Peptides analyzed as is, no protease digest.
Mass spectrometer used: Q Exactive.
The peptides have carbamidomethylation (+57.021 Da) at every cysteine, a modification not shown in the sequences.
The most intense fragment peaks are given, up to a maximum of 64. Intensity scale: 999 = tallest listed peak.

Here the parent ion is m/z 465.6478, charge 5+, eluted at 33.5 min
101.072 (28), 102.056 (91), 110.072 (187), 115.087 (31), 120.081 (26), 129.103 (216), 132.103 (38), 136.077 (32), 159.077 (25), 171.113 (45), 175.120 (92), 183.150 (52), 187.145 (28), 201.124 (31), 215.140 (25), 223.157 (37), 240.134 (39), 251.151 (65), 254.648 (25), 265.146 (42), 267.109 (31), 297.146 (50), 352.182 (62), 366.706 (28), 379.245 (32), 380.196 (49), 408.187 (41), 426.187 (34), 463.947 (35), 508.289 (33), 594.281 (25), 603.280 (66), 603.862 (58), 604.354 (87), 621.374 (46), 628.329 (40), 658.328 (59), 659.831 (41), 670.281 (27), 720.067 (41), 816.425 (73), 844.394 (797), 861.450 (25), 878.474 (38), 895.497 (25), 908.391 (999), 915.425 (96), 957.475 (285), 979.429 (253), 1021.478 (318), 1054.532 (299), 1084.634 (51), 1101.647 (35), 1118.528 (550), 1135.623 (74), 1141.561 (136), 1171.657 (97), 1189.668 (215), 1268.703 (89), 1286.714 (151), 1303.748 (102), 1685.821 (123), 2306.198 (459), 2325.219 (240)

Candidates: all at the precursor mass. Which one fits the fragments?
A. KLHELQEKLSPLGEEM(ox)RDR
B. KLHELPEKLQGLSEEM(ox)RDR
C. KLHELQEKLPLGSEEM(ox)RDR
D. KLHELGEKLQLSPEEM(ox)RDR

Pick A, KLHELQEKLSPLGEEM(ox)RDR. Looking at matched b and y ions, we get 14 for A, 7 for B, 10 for C and 7 for D.

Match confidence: 0.99
Assignments: y1+ (175.120); y4++ (297.146); y6++ (426.187); y7+ (908.391); y8+ (1021.478); y9+ (1118.528); y10++ (603.280); y11++ (659.831); b3+ (379.245); b4+ (508.289); b4++ (254.648); b5+ (621.374); b7+ (878.474); b11+ (1303.748); y4-CH4SO++ (265.146); y5-CH4SO+ (658.328); y7-CH4SO+ (844.394); y8-CH4SO+ (957.475); y9-CH4SO+ (1054.532); y10-CH4SO+ (1141.561); y10-H2O++ (594.281); y14-H2O+ (1685.821); b5-NH3+ (604.354); b6-NH3++ (366.706); b7-NH3+ (861.450); b9-H2O+ (1101.647); b10-NH3+ (1189.668); b11-NH3+ (1286.714); internal LG (171.113); internal LS (201.124); internal LH-CO (223.157); internal LH (251.151); internal HE (267.109); internal LHE (380.196); imm. Q (101.072); imm. E (102.056); imm. H (110.072)